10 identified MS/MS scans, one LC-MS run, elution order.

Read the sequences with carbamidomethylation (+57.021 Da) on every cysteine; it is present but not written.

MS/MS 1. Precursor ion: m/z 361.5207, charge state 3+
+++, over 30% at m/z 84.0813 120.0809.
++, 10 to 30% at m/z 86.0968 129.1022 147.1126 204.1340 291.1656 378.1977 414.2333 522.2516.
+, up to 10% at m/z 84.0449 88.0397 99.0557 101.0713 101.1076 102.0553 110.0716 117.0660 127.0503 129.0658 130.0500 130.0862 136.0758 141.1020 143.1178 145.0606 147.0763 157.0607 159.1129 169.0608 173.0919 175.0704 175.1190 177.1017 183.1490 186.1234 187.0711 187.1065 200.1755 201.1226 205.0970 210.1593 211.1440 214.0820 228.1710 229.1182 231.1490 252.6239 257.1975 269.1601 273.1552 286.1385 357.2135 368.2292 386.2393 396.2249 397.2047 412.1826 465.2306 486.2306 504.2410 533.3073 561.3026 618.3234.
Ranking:
* KVEGFGSSSGK (99%)
Mass error: -0.1 ppm
Intensity explained: 86%
Peaks accounted for: 84.0449 [Imm-E-18] | 84.0813 [Imm-K-17] | 101.1076 [a1] | 102.0553 [Imm-E] | 117.0660 [int(GS-28)] | 120.0809 [Imm-F] | 127.0503 [int(GS-18)] | 129.1022 [y1-18] | 130.0862 [y1-17] | 145.0606 [int(GS)] | 147.0763 [int(SS-28)] | 147.1126 [y1] | 157.0607 [int(SS-18)] | 169.0608 [int(EG-18)] | 175.0704 [int(SS)] | 177.1017 [int(GF-28)] | 186.1234 [y2-18] | 187.0711 [int(EG)] | 187.1065 [y2-17] | 200.1755 [a2] | 201.1226 [int(VE-28)] | 204.1340 [y2] | 205.0970 [int(GF)] | 210.1593 [b2-18] | 211.1440 [b2-17] | 228.1710 [b2] | 229.1182 [int(VE)] | 252.6239 [y6-18^2+] | 273.1552 [y3-18] | 286.1385 [int(VEG)] | 291.1656 [y3] | 357.2135 [b3] | 378.1977 [y4] | 386.2393 [a4] | 396.2249 [b4-18] | 397.2047 [b4-17] | 414.2333 [b4] | 465.2306 [y5] | 504.2410 [y6-18] | 522.2516 [y6] | 533.3073 [a5] | 561.3026 [b5] | 618.3234 [b6]

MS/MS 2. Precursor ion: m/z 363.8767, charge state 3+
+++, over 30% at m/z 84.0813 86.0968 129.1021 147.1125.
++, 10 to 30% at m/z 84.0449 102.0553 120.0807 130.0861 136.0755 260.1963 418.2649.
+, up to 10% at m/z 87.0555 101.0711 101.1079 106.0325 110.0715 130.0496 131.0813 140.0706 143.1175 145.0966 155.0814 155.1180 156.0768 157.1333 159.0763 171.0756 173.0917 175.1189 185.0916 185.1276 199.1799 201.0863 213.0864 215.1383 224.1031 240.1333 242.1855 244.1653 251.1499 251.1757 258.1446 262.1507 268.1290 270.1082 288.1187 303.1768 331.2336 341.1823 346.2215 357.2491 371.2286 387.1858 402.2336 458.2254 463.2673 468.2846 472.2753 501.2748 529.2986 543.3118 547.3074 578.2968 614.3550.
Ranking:
* LKETAESALK (99%)
Mass error: +0.5 ppm
Intensity explained: 75%
Peaks accounted for: 84.0449 [Imm-E-18] | 84.0813 [Imm-K-17] | 86.0968 [Imm-L/I] | 101.1079 [Imm-K] | 102.0553 [Imm-E] | 129.1021 [y1-18] | 130.0861 [y1-17] | 131.0813 [int(SA-28)] | 145.0966 [int(TA-28)] | 147.1125 [y1] | 155.0814 [int(TA-18)] | 157.1333 [int(AL-28)] | 159.0763 [int(SA)] | 173.0917 [int(TA)] | 185.1276 [int(AL)] | 201.0863 [int(AE)] | 240.1333 [int(KE-18)] | 242.1855 [b2] | 258.1446 [int(KE)] | 260.1963 [y2] | 270.1082 [int(AES-18)] | 288.1187 [int(AES)] | 331.2336 [y3] | 371.2286 [b3] | 418.2649 [y4] | 472.2753 [b4] | 529.2986 [y5-18] | 543.3118 [b5] | 547.3074 [y5]

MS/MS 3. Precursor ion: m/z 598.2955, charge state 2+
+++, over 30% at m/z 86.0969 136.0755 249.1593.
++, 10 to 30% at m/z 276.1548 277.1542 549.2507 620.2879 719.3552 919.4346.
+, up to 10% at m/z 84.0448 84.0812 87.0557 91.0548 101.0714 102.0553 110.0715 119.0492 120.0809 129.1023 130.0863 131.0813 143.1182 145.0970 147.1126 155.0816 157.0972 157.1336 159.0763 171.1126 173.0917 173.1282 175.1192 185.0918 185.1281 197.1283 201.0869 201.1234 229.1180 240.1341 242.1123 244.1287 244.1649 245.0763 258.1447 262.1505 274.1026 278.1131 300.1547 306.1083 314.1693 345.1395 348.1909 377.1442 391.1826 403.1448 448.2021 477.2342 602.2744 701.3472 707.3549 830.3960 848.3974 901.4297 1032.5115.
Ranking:
* YLAEVATGDEK (99%)
Mass error: -0.3 ppm
Intensity explained: 88%
Peaks accounted for: 84.0448 [Imm-E-18] | 84.0812 [Imm-K-17] | 86.0969 [Imm-L/I] | 102.0553 [Imm-E] | 129.1023 [y1-18] | 130.0863 [y1-17] | 131.0813 [int(TG-28)] | 136.0755 [Imm-Y] | 143.1182 [int(VA-28)] | 145.0970 [int(AT-28)] | 147.1126 [y1] | 155.0816 [int(AT-18)] | 157.1336 [int(LA-28)] | 159.0763 [int(TG)] | 171.1126 [int(VA)] | 173.0917 [int(AT)] | 185.1281 [int(LA)] | 201.0869 [int(AE)] | 201.1234 [int(EV-28)] | 229.1180 [int(EV)] | 245.0763 [int(DE)] | 249.1593 [a2] | 258.1447 [y2-18] | 274.1026 [int(TGD)] | 276.1548 [y2] | 277.1542 [b2] | 300.1547 [int(AEV)] | 314.1693 [int(LAE)] | 345.1395 [int(ATGD)] | 348.1909 [b3] | 391.1826 [y3] | 403.1448 [int(TGDE)] | 448.2021 [y4] | 477.2342 [b4] | 549.2507 [y5] | 602.2744 [y6-18] | 620.2879 [y6] | 701.3472 [y7-18] | 719.3552 [y7] | 848.3974 [y8] | 901.4297 [y9-18] | 919.4346 [y9] | 1032.5115 [y10]

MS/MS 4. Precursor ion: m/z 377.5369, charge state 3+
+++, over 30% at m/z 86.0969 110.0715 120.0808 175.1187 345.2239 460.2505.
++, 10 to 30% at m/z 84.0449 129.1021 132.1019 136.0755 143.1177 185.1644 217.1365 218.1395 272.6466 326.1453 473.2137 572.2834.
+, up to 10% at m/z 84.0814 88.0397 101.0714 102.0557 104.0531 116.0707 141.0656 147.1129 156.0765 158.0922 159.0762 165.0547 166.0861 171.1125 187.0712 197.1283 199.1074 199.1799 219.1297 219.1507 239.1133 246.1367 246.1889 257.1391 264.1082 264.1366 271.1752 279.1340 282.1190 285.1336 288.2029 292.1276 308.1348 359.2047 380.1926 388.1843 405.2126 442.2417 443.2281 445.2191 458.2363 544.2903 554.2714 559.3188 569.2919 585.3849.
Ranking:
* STHFVVDGLR (99%)
Mass error: +0.8 ppm
Intensity explained: 66%
Peaks accounted for: 86.0969 [Imm-L/I] | 88.0397 [Imm-D] | 110.0715 [Imm-H] | 120.0808 [Imm-F] | 143.1177 [int(GL-28)] | 158.0922 [y1-17] | 171.1125 [int(GL)] | 175.1187 [y1] | 239.1133 [int(TH)] | 257.1391 [int(HF-28)] | 271.1752 [y2-17] | 285.1336 [int(HF)] | 288.2029 [y2] | 308.1348 [b3-18] | 326.1453 [b3] | 345.2239 [y3] | 442.2417 [y4-18] | 443.2281 [y4-17] | 445.2191 [a4] | 460.2505 [y4] | 473.2137 [b4] | 544.2903 [a5] | 554.2714 [b5-18] | 559.3188 [y5] | 572.2834 [b5]

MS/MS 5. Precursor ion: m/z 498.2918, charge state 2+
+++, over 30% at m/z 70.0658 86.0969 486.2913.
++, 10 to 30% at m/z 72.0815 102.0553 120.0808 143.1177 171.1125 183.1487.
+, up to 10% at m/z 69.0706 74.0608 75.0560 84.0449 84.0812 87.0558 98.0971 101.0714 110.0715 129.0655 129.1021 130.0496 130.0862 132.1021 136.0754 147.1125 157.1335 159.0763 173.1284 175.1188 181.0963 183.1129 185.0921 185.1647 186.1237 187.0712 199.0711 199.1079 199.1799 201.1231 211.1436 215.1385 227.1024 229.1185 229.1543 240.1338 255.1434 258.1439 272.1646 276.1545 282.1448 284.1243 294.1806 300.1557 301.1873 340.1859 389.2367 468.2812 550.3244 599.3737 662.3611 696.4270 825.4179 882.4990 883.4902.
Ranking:
* LGEPIPIEK (99%)
Mass error: -0.9 ppm
Intensity explained: 74%
Peaks accounted for: 70.0658 [Imm-P] | 84.0449 [Imm-E-18] | 84.0812 [Imm-K-17] | 86.0969 [Imm-L/I] | 102.0553 [Imm-E] | 129.1021 [y1-18] | 130.0862 [y1-17] | 143.1177 [a2] | 147.1125 [y1] | 159.0763 [int(GE-28)] | 171.1125 [b2] | 183.1487 [int(PI-28)] | 187.0712 [int(GE)] | 199.1079 [int(EP-28)] | 211.1436 [int(PI)] | 227.1024 [int(EP)] | 258.1439 [y2-18] | 276.1545 [y2] | 282.1448 [b3-18] | 284.1243 [int(GEP)] | 300.1557 [b3] | 340.1859 [int(EPI)] | 389.2367 [y3] | 468.2812 [y4-18] | 486.2913 [y4] | 550.3244 [int(PIPIE)] | 599.3737 [y5] | 696.4270 [y6] | 882.4990 [y8]

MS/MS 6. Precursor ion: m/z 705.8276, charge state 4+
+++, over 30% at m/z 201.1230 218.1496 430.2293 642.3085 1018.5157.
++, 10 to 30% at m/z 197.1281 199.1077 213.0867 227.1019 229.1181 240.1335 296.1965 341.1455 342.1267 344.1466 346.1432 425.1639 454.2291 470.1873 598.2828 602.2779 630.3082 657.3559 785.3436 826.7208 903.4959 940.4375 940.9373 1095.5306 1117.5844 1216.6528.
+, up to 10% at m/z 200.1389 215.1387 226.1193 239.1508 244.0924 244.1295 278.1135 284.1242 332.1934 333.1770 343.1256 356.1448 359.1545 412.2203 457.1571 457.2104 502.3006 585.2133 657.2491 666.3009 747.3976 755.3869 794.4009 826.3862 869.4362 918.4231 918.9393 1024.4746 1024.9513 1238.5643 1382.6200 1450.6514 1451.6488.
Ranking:
* IDDPEDQKPEEWDKPENIPDPDAK (90%)
Mass error: +1.4 ppm
Intensity explained: 55%
Peaks accounted for: 200.1389 [y2-18] | 201.1230 [a2] | 218.1496 [y2] | 229.1181 [b2] | 284.1242 [int(PDA)] | 333.1770 [y3] | 341.1455 [int(PEN)] | 342.1267 [int(DPE)] | 344.1466 [b3] | 356.1448 [int(PEE)] | 412.2203 [y4-18] | 425.1639 [int(PDPD)] | 430.2293 [y4] | 454.2291 [int(PENI)] | 457.1571 [int(DDPE)] | 470.1873 [int(PEDQ)] | 598.2828 [int(PEDQK)] | 642.3085 [y6] | 657.2491 [int(PEEWD)] | 755.3869 [y7] | 785.3436 [int(PEEWDK)] | 826.3862 [y21^3+] | 826.7208 [y21^3+ isotope] | 869.4362 [y8] | 940.4375 [y16^2+] | 940.9373 [y16^2+ isotope] | 1095.5306 [y10]

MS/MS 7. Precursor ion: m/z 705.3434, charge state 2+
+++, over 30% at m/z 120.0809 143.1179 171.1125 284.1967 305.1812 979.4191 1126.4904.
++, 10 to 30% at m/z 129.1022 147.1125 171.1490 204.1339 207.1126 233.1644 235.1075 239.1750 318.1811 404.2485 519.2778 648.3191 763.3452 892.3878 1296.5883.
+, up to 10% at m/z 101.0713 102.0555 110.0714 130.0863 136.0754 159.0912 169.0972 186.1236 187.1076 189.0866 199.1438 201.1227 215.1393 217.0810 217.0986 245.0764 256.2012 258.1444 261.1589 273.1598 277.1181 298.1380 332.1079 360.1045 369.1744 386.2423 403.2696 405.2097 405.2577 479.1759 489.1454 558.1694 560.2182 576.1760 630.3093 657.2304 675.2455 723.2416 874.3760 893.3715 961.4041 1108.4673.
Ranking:
* IGIFSEDEDVTGK (99%)
Mass error: +0.0 ppm
Intensity explained: 86%
Peaks accounted for: 102.0555 [Imm-E] | 120.0809 [Imm-F] | 129.1022 [y1-18] | 130.0863 [y1-17] | 143.1179 [a2] | 147.1125 [y1] | 171.1125 [b2] | 186.1236 [y2-18] | 187.1076 [y2-17] | 189.0866 [int(SE-28)] | 201.1227 [int(VT)] | 204.1339 [y2] | 207.1126 [int(FS-28)] | 217.0810 [int(SE)] | 217.0986 [int(FS-18)] | 233.1644 [int(IF-28)] | 235.1075 [int(FS)] | 245.0764 [int(ED)] | 256.2012 [a3] | 258.1444 [int(VTG)] | 261.1589 [int(IF)] | 284.1967 [b3] | 305.1812 [y3] | 318.1811 [int(GIF)] | 332.1079 [int(SED)] | 360.1045 [int(DED)] | 386.2423 [y4-18] | 404.2485 [y4] | 405.2097 [int(GIFS)] | 479.1759 [int(FSED)] | 489.1454 [int(EDED)] | 519.2778 [y5] | 630.3093 [y6-18] | 648.3191 [y6] | 763.3452 [y7] | 874.3760 [y8-18] | 892.3878 [y8] | 961.4041 [y9-18] | 979.4191 [y9] | 1108.4673 [y10-18] | 1126.4904 [y10] | 1296.5883 [y12]

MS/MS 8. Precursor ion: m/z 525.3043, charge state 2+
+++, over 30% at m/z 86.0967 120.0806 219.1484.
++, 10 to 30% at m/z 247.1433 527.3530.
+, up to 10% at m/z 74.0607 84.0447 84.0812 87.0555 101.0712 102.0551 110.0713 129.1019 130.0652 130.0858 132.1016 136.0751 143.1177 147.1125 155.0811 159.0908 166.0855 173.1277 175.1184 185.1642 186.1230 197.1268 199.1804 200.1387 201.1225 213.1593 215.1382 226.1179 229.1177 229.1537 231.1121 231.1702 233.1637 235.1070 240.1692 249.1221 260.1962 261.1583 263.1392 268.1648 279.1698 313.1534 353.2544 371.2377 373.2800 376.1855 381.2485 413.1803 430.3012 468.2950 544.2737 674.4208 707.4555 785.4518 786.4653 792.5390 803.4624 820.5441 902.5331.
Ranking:
* FVEFPGLLK (99%)
Mass error: -1.6 ppm
Intensity explained: 73%
Peaks accounted for: 84.0447 [Imm-E-18] | 84.0812 [Imm-K-17] | 86.0967 [Imm-L/I] | 102.0551 [Imm-E] | 120.0806 [Imm-F] | 129.1019 [y1-18] | 130.0858 [y1-17] | 147.1125 [y1] | 155.0811 [int(PG)] | 201.1225 [int(VE-28)] | 219.1484 [a2] | 229.1177 [int(VE)] | 247.1433 [b2] | 260.1962 [y2] | 268.1648 [int(PGL)] | 373.2800 [y3] | 376.1855 [b3] | 381.2485 [int(PGLL)] | 430.3012 [y4] | 527.3530 [y5] | 674.4208 [y6] | 785.4518 [y7-18] | 803.4624 [y7] | 902.5331 [y8]

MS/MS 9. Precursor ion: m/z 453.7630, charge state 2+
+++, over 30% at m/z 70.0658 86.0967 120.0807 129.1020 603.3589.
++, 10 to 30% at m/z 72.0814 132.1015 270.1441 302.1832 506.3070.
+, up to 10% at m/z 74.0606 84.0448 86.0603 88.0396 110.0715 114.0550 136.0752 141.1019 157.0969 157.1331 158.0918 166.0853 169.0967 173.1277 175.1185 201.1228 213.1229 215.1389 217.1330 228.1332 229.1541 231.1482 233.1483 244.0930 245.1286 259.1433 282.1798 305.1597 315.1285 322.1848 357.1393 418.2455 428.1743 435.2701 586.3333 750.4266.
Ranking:
* GVFPALFR (99%)
Mass error: -1.0 ppm
Intensity explained: 85%
Peaks accounted for: 70.0658 [Imm-P] | 72.0814 [Imm-V] | 86.0967 [Imm-L/I] | 120.0807 [Imm-F] | 129.1020 [a2] | 141.1019 [int(PA-28)] | 157.0969 [b2] | 158.0918 [y1-17] | 169.0967 [int(PA)] | 175.1185 [y1] | 217.1330 [int(FP-28)] | 245.1286 [int(FP)] | 282.1798 [int(PAL)] | 302.1832 [y5^2+] | 305.1597 [y2-17] | 322.1848 [y2] | 418.2455 [y3-17] | 435.2701 [y3] | 506.3070 [y4] | 586.3333 [y5-17] | 603.3589 [y5] | 750.4266 [y6]

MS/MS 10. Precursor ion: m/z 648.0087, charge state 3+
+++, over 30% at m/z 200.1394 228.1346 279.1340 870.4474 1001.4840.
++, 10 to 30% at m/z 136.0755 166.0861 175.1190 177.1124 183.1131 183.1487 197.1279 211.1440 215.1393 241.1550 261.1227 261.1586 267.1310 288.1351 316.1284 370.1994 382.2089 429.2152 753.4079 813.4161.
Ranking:
* LNATISDLIMGNTYIFR (90%)
Mass error: +0.7 ppm
Intensity explained: 51%
Peaks accounted for: 136.0755 [Imm-Y] | 175.1190 [y1] | 197.1279 [int(TI-18)] | 200.1394 [a2] | 215.1393 [int(TI)] | 228.1346 [b2] | 261.1586 [int(IF)] | 382.2089 [b4-18] | 870.4474 [y7] | 1001.4840 [y8]

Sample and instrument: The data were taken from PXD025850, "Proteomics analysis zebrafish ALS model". The sample is from Danio rerio. Proteomics of 6 day old zebrafish larvae comparing a stable C9orf72 knockdown line (C9-miR, synthetic miRNA) with wild-type siblings. The study asks how reduced C9orf72 function alters the larval proteome in an ALS/FTD model. Conditions of this sample: material: whole larvae; time: 6 days post fertilization. Proteolytic enzyme: trypsin. Measured on Q Exactive.